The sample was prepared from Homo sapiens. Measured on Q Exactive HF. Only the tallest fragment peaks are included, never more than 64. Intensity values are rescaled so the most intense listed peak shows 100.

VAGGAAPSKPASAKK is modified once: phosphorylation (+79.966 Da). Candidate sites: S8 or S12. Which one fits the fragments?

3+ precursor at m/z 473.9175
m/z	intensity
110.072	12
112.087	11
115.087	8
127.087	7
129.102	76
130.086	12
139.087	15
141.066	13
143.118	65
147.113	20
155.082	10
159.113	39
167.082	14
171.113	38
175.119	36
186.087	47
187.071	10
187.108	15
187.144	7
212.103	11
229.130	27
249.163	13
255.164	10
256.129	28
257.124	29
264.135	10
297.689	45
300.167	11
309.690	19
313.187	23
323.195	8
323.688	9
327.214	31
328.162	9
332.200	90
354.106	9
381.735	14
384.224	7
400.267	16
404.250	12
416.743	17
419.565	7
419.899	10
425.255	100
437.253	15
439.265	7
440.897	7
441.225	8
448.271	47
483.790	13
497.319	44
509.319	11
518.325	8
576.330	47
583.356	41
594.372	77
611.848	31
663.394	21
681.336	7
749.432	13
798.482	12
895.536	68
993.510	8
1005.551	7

The modification sits at S12, so the peptide is VAGGAAPSKPAS[+79.9663]AKK. The observation of y4++ at 257.124 and y6 at 681.336 is consistent with S12 and inconsistent with S8.

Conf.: 98%
Assigned peaks: y1-H2O 129.102; y9-H3PO4 895.536; a2 143.118; y9-H3PO4++ 448.271; AGG internal 186.087; y13-H3PO4++ 576.330; y6-H3PO4 583.356; b2 171.113; y14-H3PO4++ 611.848; y4++ 257.124; APS internal 256.129; PSK internal 313.187; y1 147.113; y10-H3PO4++ 483.790; y8-H3PO4 798.482; y1-NH3 130.086; y9 993.510; y14+++ M+1 441.225; APSK internal 384.224; y6 681.336; y14+++ 440.897